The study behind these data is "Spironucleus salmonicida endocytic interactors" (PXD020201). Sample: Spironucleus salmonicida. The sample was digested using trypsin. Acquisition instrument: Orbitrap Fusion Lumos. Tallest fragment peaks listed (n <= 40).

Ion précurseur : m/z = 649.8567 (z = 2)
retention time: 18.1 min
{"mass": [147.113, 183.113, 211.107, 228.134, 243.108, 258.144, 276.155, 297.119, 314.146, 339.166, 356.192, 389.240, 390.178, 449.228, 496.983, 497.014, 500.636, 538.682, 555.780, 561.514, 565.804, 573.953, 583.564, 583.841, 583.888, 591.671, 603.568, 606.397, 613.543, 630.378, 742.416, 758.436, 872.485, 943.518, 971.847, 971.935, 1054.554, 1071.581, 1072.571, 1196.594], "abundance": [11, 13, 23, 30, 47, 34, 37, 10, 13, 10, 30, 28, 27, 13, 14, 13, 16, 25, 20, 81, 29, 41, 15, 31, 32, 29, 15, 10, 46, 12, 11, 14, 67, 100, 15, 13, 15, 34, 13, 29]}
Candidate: LNQANQQLIEK - confident, 99%
Formula: C55H95N17O19; Calculated monoisotopic mass: 1297.6990 Da; Precursor error: -0.1 ppm; Intensity explained: 47%; Cleavages seen: 8 of 10; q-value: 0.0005; Precursor neutral mass: 1297.699 Da; Residues whose order the peaks leave open: L1-N2, Q7-L8
Annotated peaks:
  147.11 y1
  211.11 b2-NH3
  228.13 b2
  243.11 NQ internal
  258.14 y2-H2O
  276.16 y2
  314.15 NQA internal
  339.17 b3-NH3
  356.19 b3
  389.24 y3
  630.38 y5
  758.44 y6
  872.49 y7
  943.52 y8
  1054.55 y9-NH3
  1071.58 y9